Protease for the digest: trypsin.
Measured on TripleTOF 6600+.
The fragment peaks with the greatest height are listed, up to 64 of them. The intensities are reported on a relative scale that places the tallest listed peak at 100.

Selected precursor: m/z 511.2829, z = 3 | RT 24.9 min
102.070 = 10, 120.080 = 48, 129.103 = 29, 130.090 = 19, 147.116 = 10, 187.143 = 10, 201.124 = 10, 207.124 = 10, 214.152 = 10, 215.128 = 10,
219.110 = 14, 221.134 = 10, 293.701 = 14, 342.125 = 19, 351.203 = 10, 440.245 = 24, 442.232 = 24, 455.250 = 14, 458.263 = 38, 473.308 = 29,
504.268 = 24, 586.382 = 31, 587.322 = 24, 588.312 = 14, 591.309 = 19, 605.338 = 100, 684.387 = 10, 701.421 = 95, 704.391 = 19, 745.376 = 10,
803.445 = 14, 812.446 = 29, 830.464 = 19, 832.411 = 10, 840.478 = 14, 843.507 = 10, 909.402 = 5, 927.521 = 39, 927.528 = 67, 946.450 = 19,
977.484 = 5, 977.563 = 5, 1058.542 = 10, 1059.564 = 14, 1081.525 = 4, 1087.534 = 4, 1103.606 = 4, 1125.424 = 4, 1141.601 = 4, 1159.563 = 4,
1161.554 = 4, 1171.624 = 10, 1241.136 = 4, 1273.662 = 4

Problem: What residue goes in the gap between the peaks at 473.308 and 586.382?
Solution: Gap: 113.074 | Match: leucine or isoleucine (L/I) | Residue mass: 113.084

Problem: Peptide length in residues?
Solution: The peptide has 13 residues.

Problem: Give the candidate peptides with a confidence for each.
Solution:
  KLESFPEDLNVLK (prob. 0.99)

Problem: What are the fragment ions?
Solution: 605.34 -> b5, 701.42 -> y6, 120.08 -> imm(F), 927.52 -> y8, 458.26 -> b4, 586.38 -> y5, 473.31 -> y4, 812.45 -> y7-H2O, 129.10 -> y1-H2O, 440.25 -> b4-H2O, 442.23 -> internal-DLNV, 587.32 -> b5-H2O, 830.46 -> y7, 946.45 -> b8, 293.70 -> y5 2+, 455.25 -> y8-H2O 2+, 588.31 -> b5-NH3, 147.12 -> y1, 684.39 -> y6-NH3

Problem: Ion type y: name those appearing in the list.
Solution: y1, y4, y5, y6, y7 and y8.